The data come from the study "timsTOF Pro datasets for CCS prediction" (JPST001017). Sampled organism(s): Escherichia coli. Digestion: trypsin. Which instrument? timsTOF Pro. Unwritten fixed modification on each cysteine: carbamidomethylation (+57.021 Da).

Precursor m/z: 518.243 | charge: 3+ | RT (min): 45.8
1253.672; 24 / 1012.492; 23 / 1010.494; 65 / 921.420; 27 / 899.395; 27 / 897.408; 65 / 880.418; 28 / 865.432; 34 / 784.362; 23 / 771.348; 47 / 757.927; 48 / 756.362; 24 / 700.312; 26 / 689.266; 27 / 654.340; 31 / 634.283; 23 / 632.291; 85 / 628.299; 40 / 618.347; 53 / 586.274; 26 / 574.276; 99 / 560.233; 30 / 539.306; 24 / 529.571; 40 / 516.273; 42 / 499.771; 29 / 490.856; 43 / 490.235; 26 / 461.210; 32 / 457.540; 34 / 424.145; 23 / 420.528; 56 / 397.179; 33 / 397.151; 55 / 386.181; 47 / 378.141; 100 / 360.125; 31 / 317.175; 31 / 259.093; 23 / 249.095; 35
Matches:
1) FEEHLQHEAQER (confidence 90%)
Chemical formula: C66H97N21O23
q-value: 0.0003
Protein: Universal stress protein UP12 (uspG, P39177)
Residues: 58-69
Measured neutral mass: 1551.707 Da
Ion assignments:
y5: 632.291
y7: 897.408
y8: 1010.494
y9++: 574.276
b6: 784.362
b7: 921.420
b7++: 461.210
a6: 756.362